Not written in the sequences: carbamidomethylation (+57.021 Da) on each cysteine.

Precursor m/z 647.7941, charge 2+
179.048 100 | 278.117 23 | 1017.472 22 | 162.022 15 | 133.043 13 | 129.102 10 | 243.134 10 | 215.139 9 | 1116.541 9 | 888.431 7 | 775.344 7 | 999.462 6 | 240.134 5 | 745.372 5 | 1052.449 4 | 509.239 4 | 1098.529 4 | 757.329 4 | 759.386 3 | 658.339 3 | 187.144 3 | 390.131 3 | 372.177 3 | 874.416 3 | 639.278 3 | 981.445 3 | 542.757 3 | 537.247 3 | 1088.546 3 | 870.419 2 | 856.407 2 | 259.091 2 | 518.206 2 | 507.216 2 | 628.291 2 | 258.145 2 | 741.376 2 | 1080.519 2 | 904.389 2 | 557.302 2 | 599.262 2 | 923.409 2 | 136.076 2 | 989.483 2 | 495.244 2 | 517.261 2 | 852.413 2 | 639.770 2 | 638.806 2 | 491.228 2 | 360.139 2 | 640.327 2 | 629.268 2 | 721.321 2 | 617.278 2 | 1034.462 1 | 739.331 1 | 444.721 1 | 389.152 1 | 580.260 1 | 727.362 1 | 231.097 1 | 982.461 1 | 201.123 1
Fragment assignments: y1 +C at 179.05, y2 +V at 278.12, y8 at 923.41, y9 +E at 1052.45, b2 +LE at 243.13, b3 +E at 372.18, b6 +KGT at 658.34, b7 +T at 759.39, b8 +E at 888.43, b8++ at 444.72, b9 +E at 1017.47, b9++ at 509.24, b10 +V at 1116.54, y3-H2O at 389.15, b6-H2O at 640.33, b7-H2O at 741.38, b8-H2O at 870.42, b9-H2O at 999.46, b10-H2O at 1098.53, a2 at 215.14, a9 at 989.48, a10 at 1088.55, precursor-NH3++ at 639.28, internal TE at 231.10, internal EK-H2O at 240.13, internal EK at 258.15, internal EE at 259.09, internal TEE at 360.14, C(cam) immonium at 133.04
Best hit: LEEKGTTEEVC
Match probability: 99%
Calculated mass: 1293.5758 Da | Mass error: -1.7 ppm | Intensity explained: 72% | Cleavages seen: 7 of 10 | Specificity: one end was not made by the enzyme

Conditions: Organism: Homo sapiens. Conditions of this sample: strain: HEK 293T; extract: chymotrypsin digest. Digest: chymotrypsin. Instrument: Q Exactive (fragmentation by HCD).